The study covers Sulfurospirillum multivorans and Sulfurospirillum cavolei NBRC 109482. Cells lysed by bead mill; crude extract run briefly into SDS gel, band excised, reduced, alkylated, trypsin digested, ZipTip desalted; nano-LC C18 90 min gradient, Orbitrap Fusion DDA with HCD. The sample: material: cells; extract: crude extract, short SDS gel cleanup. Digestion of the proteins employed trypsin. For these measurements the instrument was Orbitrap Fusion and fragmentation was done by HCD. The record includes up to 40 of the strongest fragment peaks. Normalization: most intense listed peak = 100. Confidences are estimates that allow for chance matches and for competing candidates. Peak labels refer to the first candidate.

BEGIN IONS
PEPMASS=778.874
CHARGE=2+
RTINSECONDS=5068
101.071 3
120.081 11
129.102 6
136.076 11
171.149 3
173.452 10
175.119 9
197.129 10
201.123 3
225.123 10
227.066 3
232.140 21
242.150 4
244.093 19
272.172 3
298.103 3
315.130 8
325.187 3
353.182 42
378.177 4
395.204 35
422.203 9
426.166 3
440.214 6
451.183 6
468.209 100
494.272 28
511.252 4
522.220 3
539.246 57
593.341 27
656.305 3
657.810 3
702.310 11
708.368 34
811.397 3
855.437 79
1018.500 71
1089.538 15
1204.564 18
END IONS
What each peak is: 468.209 (b4+) | 855.437 (y7+) | 1018.500 (y8+) | 539.246 (b5+) | 353.182 (b3+) | 395.204 (y3+) | 708.368 (y6+) | 494.272 (y4+) | 593.341 (y5+) | 232.140 (y2+) | 244.093 (internal QD) | 1204.564 (y10+) | 1089.538 (y9+) | 120.081 (imm(F)) | 702.310 (b6+) | 136.076 (imm(Y)) | 225.123 (b2+) | 197.129 (a2+) | 175.119 (y1+) | 315.130 (internal QDA) | 440.214 (a4+) | 451.183 (b4-NH3+) | 378.177 (y3-NH3+) | 511.252 (a5+) | 242.150 (internal LQ) | 325.187 (a3+) | 522.220 (b5-NH3+) | 426.166 (internal YFD) | 657.810 (y11-H2O++) | 101.071 (imm(Q))
Likeliest peptide: [-17.0265]-QLQDAYFDVVYGR 0.99
Mods: cyclisation to pyroglutamate on the N-terminus; Intensity explained: 94%; Cleavages seen: 11 of 12; Taxon: Sulfurospirillum multivorans; Precursor neutral mass: 1555.733 Da; Order not fixed by the main ion series: Q1-L2